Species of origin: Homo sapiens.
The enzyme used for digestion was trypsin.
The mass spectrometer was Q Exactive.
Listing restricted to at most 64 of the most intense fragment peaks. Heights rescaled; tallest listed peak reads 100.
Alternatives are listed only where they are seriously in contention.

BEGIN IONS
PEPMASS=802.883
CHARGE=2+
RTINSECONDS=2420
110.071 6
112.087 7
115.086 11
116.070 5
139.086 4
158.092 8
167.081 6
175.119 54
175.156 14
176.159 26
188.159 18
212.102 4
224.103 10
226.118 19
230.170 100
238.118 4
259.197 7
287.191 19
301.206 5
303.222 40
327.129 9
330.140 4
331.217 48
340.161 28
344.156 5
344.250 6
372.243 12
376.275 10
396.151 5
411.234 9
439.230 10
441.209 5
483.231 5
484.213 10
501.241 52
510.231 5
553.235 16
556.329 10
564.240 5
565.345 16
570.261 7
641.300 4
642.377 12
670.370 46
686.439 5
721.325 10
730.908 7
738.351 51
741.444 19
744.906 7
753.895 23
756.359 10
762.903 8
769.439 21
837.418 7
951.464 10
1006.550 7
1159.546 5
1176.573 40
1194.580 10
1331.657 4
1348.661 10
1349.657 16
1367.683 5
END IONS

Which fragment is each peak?
112.087 imm R-NH3, 158.092 y1-NH3, 175.119 y1, 212.102 PGG internal, 226.118 PQ internal, 230.170 intact tag, 303.222 a1, 327.129 PGGD internal, 330.140 y3-NH3, 331.217 b1, 340.161 PQN internal, 439.230 PQNV internal, 483.231 y5-H2O, 484.213 y5-NH3, 501.241 y5, 556.329 b3, 570.261 y6-H3PO4, 641.300 y7-H3PO4, 642.377 a4, 670.370 b4, 738.351 y8-H3PO4, 741.444 a5, 753.895 p-H3PO4++, 769.439 b5, 837.418 y9-H3PO4, 951.464 y10-H3PO4, 1006.550 b8-H3PO4, 1176.573 y12-H3PO4

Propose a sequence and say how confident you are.
(+229.16)-TPQNVPAS(+79.97)PGGDR - almost certain

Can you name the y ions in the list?
y1 and y5.